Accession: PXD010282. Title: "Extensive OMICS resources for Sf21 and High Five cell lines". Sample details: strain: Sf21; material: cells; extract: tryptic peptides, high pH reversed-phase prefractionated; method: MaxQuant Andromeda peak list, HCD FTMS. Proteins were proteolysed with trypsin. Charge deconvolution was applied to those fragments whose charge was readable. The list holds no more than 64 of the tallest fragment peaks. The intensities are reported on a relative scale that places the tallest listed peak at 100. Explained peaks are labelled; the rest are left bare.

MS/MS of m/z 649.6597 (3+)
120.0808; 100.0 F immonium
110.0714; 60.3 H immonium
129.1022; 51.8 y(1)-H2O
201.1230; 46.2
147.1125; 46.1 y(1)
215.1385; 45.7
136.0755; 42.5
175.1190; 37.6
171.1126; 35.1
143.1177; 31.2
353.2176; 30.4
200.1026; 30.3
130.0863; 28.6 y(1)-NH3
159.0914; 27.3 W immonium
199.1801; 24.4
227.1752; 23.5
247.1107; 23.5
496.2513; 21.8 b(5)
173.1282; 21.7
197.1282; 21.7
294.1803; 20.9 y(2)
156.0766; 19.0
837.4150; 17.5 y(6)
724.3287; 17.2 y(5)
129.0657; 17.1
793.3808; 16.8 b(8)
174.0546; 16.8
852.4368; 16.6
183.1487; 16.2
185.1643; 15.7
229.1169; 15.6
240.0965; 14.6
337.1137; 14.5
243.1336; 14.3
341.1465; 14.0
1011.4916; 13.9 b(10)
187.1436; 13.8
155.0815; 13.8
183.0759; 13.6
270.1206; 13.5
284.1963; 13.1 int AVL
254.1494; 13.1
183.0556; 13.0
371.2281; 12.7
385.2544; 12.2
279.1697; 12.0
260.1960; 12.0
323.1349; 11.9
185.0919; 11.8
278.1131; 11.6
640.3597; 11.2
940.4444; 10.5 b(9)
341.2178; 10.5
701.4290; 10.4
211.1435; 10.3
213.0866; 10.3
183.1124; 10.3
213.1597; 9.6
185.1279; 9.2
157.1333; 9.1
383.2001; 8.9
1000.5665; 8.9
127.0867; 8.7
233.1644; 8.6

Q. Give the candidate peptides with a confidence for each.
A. SGTIHPAEFAVLDEWFK
Posterior probability: 99%
Lower-ranked matches: none in contention